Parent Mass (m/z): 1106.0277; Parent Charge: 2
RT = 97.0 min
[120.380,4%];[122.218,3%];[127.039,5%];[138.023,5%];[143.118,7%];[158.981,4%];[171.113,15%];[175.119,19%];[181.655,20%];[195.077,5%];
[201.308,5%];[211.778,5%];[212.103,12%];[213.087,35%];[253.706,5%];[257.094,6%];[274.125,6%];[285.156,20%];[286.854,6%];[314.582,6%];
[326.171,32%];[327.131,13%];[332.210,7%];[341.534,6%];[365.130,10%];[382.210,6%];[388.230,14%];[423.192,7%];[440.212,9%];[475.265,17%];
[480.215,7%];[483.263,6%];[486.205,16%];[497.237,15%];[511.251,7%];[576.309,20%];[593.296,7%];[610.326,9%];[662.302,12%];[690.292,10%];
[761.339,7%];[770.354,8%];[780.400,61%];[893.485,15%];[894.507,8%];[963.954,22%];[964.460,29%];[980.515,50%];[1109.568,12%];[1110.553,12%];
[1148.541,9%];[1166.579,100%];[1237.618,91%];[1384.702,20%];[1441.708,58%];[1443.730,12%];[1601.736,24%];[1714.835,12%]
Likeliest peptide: VANPDLC(+57.02)GFAGESLGFTSGGVR
Conf.: near certain
Modified residues: carbamidomethylation on C7
Molecular formula: C95H147N27O32S
Theoretical neutral mass: 2210.0426 Da
Intensity explained: 82%
Bonds covered: 17 of 21
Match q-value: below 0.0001
From protein: L-asparaginase (ansA, P9WPX5)
Residues: 158-179
Residues whose order the peaks leave open: V1-A2, G15-F16, G19-V21
Assigned peaks: a_2 at 143.118, b_2 at 171.113, y_1 at 175.119, internal NP at 212.103, internal PD at 213.087, b_3 at 285.156, internal PDL at 326.171, internal NPD at 327.131, internal C(+57.02)GF at 365.130, b_4 at 382.210, y_4 at 388.230, internal NPDL at 440.212, y_5 at 475.265, b_5-NH3 at 480.215, internal PDLC(+57.02) at 486.205, b_5 at 497.237, y_6 at 576.309, b_6-NH3 at 593.296, b_6 at 610.326, internal PDLC(+57.02)GF at 690.292, b_7 at 770.354, y_8 at 780.400, y_9 at 893.485, y_19++ at 963.954, y_19++ 13C at 964.460, y_10 at 980.515, y_11 at 1109.568, y_12 at 1166.579, y_13 at 1237.618, y_14 at 1384.702, y_15 at 1441.708, y_16 at 1601.736, y_17 at 1714.835

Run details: Sample organism: Mycobacterium tuberculosis H37Rv. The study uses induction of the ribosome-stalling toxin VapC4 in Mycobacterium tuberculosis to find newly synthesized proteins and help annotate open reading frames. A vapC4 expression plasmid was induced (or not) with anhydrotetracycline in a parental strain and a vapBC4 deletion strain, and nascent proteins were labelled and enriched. Proteins were subjected to digestion with trypsin. Instrument for these spectra: Orbitrap Eclipse.